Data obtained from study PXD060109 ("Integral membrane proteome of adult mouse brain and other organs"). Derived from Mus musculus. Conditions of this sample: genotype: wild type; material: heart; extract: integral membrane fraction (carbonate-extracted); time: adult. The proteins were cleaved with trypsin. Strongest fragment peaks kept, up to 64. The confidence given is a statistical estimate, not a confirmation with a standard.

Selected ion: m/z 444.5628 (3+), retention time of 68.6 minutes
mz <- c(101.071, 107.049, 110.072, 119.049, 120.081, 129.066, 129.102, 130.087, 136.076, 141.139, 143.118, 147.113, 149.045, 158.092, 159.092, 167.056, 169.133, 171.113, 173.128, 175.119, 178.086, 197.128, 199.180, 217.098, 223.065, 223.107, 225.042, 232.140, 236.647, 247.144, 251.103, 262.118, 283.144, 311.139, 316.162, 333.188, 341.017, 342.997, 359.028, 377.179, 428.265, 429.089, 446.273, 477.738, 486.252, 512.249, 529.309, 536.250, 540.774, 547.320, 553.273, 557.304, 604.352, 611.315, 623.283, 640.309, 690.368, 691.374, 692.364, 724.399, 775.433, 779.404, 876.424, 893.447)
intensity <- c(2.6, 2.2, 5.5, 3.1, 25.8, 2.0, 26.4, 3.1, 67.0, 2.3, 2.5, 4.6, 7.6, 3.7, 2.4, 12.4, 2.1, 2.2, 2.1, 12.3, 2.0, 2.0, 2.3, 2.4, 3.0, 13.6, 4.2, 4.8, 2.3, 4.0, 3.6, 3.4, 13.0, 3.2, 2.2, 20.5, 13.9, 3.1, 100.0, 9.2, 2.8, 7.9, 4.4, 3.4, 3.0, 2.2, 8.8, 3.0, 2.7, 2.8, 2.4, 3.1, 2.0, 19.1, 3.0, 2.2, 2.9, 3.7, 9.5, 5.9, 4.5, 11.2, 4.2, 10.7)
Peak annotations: -
Interpretation: no confident match
Observed mass: 1330.667 Da